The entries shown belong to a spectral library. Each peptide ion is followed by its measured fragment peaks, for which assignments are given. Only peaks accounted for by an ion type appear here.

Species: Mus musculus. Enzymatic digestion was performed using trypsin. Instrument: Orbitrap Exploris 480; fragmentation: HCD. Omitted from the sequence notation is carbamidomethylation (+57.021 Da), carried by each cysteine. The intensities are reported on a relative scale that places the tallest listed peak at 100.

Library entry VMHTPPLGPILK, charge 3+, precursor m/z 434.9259
110.071 23 imm H
129.102 100 y1-H2O
130.086 11 y1-NH3
147.113 26 y1
235.671 27 y4++
260.197 38 y2
268.166 31 PLG internal
283.642 31 b5++
296.159 9 TPP internal
332.168 35 b6++
370.155 7 MHT internal
373.282 8 y3
469.223 17 b4
470.334 32 y4
527.355 96 y5
548.265 22 b5-H2O
566.277 27 b5
640.438 48 y6
737.492 24 y7
Confidence: 99%

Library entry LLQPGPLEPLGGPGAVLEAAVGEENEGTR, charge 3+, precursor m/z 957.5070
175.119 4 y1
199.181 5 a2
212.102 3 GGP internal
213.160 3 VL internal
226.119 4 QP internal
227.176 7 b2
228.135 3 LGG internal
243.134 8 LE internal
314.171 7 LEA internal
325.187 4 PLGG internal
333.188 8 y3
342.203 4 VLE internal
355.234 26 b3
365.217 3 PGPL internal
494.261 12 PGPLE internal
509.309 3 b5
576.273 8 y5
705.309 12 y6
719.447 6 b7
834.358 21 y7
848.489 30 b8
874.348 4 y8-NH3
891.373 100 y8
990.450 39 y9
1012.018 3 y21++
1012.511 5 y21++ isotope
1058.625 9 b10
1061.483 29 y10
1132.523 24 y11
1172.672 12 b12
1258.646 5 y26++
1261.565 19 y12
1374.654 16 y13
1397.779 11 b15
1473.715 3 y14
1474.720 3 y14 isotope
1496.846 10 b16
Confidence: 99%

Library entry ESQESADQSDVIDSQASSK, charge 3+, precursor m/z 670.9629
129.102 11 y1-H2O
147.111 5 y1
229.120 5 ID internal
234.146 6 y2
258.107 6 QE internal
302.137 5 SDV internal
321.177 9 y3
327.132 20 b3-H2O
331.126 6 DQS internal
392.216 11 y4
402.165 7 SADQ internal
418.212 6 y8++
446.150 6 DQSD internal
456.174 12 b4-H2O
474.182 7 b4
520.276 6 y5
543.204 6 b5-H2O
561.214 5 b5
607.306 25 y6
632.250 7 b6
704.324 6 y7-H2O
722.332 100 y7
747.284 9 b7
835.416 85 y8
934.487 16 y9
1049.520 13 y10
1077.398 14 b10
1136.537 12 y11
Confidence: 99%